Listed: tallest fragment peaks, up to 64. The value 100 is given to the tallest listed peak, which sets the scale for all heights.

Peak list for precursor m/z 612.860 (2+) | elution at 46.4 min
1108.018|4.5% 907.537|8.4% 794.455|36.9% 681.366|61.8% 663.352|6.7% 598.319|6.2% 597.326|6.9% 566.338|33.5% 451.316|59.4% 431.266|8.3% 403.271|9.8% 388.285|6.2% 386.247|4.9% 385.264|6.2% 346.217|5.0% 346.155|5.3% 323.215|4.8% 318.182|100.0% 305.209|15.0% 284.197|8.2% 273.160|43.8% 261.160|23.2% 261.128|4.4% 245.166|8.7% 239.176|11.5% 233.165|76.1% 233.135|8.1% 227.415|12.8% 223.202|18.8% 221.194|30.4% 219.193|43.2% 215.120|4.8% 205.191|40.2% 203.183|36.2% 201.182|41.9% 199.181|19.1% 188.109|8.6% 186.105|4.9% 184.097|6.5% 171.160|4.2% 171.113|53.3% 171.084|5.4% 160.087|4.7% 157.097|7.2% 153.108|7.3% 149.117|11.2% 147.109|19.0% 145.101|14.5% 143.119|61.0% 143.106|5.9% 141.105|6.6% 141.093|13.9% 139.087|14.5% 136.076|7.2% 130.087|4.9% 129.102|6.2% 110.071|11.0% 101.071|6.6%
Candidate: GLFIIDDK(+304.21) (very high)
Modified residues: an iTRAQ 8-plex tag on K8
Elemental formula: C50[13C]7H93N12[15N]O16
Theoretical neutral mass: 1223.7068 Da
Share of listed intensity explained: 40%
Stretches of unproven order: G1-L2
Peak assignments:
1108.018|4.5%[unknown] 907.537|8.4%[y5] 794.455|36.9%[y4] 681.366|61.8%[y3] 663.352|6.7%[y3-H2O] 598.319|6.2%[unknown] 597.326|6.9%[unknown] 566.338|33.5%[y2] 451.316|59.4%[y1] 431.266|8.3%[b4] 403.271|9.8%[a4] 388.285|6.2%[unknown] 386.247|4.9%[unknown] 385.264|6.2%[unknown] 346.217|5.0%[unknown] 346.155|5.3%[unknown] 323.215|4.8%[unknown] 318.182|100.0%[b3] 305.209|15.0%[unknown] 284.197|8.2%[unknown] 273.160|43.8%[unknown] 261.160|23.2%[unknown] 261.128|4.4%[unknown] 245.166|8.7%[unknown] 239.176|11.5%[unknown] 233.165|76.1%[unknown] 233.135|8.1%[unknown] 227.415|12.8%[unknown] 223.202|18.8%[unknown] 221.194|30.4%[unknown] 219.193|43.2%[unknown] 215.120|4.8%[unknown] 205.191|40.2%[unknown] 203.183|36.2%[unknown] 201.182|41.9%[unknown] 199.181|19.1%[unknown] 188.109|8.6%[unknown] 186.105|4.9%[unknown] 184.097|6.5%[unknown] 171.160|4.2%[unknown] 171.113|53.3%[b2] 171.084|5.4%[unknown] 160.087|4.7%[unknown] 157.097|7.2%[unknown] 153.108|7.3%[unknown] 149.117|11.2%[unknown] 147.109|19.0%[unknown] 145.101|14.5%[unknown] 143.119|61.0%[a2] 143.106|5.9%[unknown] 141.105|6.6%[unknown] 141.093|13.9%[unknown] 139.087|14.5%[unknown] 136.076|7.2%[unknown] 130.087|4.9%[unknown] 129.102|6.2%[unknown] 110.071|11.0%[unknown] 101.071|6.6%[unknown]

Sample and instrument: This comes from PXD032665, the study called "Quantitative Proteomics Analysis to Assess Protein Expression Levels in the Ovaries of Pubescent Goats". The sample was obtained from Capra hircus. Sample details: strain: Anhui white goat; material: ovary; itraq mix: prepubertal and pubertal ovaries. The digesting enzyme was trypsin. The instrument in this experiment was Q Exactive HF.